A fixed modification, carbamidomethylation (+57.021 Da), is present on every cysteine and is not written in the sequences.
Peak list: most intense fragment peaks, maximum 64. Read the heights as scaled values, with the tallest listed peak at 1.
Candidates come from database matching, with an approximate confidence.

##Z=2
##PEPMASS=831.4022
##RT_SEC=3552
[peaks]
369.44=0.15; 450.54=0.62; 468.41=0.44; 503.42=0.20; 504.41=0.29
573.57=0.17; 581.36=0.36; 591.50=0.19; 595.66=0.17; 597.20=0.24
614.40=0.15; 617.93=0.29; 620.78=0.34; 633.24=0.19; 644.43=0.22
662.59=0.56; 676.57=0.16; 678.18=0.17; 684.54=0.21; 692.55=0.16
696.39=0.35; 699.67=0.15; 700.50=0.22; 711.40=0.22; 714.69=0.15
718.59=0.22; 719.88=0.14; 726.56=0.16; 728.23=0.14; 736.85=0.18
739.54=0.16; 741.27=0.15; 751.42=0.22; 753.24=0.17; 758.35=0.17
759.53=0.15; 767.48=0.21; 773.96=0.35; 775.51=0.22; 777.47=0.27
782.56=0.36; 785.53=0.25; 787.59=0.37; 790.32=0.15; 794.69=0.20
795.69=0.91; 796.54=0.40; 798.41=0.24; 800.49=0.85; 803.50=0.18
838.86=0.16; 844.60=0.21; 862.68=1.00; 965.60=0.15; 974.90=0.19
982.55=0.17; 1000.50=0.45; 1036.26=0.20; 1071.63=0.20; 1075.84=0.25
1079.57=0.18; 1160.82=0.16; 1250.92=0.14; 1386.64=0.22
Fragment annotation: 504.41: y4 | 591.50: y5 +S | 662.59: y6 +A | 775.51: y7 +L | 862.68: y8 +S | 1075.84: y10 +NV | 696.39: y13(2+) +NSD | 753.24: y14(2+) +L | 800.49: b7 | 1000.50: b9 +SL | 1071.63: b10 +A | 1386.64: b13 +SDL | 644.43: y6-H2O | 844.60: y8-H2O | 982.55: b9-H2O
Ranked matches:
* [+27.9949]-ELNSDNVSLASDLTR	likely

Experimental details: Sampled organism(s): Drosophila melanogaster. Recorded for this sample: strain: S2; material: cells, immunoprecipitated gel band. The digestion used trypsin. The instrument was LTQ Orbitrap Elite, and the fragmentation method was CID. Expect fragment mass errors of up to 0.5 m/z.